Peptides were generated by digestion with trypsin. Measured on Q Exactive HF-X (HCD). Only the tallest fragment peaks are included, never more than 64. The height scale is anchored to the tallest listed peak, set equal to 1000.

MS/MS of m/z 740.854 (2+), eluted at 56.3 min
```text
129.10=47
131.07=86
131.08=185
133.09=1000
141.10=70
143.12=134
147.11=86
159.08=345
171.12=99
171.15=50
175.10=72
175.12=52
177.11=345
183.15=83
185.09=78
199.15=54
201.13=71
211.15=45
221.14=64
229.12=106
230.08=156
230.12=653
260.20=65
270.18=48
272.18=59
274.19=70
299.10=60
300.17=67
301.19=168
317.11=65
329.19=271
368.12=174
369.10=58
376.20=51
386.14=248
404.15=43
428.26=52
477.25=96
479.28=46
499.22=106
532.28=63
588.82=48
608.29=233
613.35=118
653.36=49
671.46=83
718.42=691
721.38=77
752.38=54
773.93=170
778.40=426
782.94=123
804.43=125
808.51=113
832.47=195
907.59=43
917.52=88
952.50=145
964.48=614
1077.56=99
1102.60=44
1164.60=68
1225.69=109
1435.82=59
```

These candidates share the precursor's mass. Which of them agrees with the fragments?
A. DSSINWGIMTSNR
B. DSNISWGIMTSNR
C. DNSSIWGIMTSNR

Option C: DNSSIWGIMTSNR. Totals of matched b and y ions: 7 for A, 9 for B and 12 for C.

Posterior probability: 99%
What each peak is: y1 = 175.12 | b2 = 230.08 | b3-18 = 299.10 | b3 = 317.11 | y3 = 376.20 | b4-18 = 386.14 | b4 = 404.15 | y4 = 477.25 | b5-18 = 499.22 | y5 = 608.29 | y6 = 721.38 | y7 = 778.40 | y8 = 964.48 | y9 = 1077.56 | y10 = 1164.60